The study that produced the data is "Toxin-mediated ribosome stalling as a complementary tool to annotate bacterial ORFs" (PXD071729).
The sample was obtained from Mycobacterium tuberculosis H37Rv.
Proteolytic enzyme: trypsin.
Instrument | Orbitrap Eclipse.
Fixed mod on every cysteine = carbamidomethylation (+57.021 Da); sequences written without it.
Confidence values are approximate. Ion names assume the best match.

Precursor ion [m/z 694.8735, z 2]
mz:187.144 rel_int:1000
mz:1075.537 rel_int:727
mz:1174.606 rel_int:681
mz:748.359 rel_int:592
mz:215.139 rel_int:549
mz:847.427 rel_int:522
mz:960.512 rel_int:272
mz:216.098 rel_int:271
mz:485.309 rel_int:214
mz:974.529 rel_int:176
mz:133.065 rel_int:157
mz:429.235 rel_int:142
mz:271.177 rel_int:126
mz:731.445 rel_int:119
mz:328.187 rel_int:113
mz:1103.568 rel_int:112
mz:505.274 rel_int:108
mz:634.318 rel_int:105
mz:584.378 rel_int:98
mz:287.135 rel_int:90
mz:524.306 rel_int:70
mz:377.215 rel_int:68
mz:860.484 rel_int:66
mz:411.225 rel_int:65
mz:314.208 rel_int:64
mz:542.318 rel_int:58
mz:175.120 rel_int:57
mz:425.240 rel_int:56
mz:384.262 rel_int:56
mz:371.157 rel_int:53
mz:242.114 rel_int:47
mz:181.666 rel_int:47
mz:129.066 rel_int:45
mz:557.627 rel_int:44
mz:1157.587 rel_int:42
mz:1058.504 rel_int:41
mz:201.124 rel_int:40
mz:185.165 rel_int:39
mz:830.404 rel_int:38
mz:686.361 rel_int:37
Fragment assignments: 175.120 y1 +R | 377.215 y3 +TT | 505.274 y4 +Q | 634.318 y5 +E | 748.359 y6 +N | 847.427 y7 +V | 960.512 y8 +L | 1075.537 y9 +D | 1174.606 y10 +V | 215.139 b2 +TL | 314.208 b3 +V | 429.235 b4 +D | 542.318 b5 +L | 830.404 y7-NH3 | 1058.504 y9-NH3 | 1157.587 y10-NH3 | 411.225 b4-H2O | 524.306 b5-H2O | 187.144 a2 | 686.361 prec-NH3^2+ | 328.187 LVD internal
Assignment: TLVDLVNEQTTR
Certainty: almost certain
Theoretical neutral mass: 1387.7307 Da
Precursor mass error: +1.3 ppm
Share of listed intensity explained: 74%
Cleavages seen: 9 of 11
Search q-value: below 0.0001
Taxon: Mycobacterium tuberculosis
Observed mass: 1387.732 Da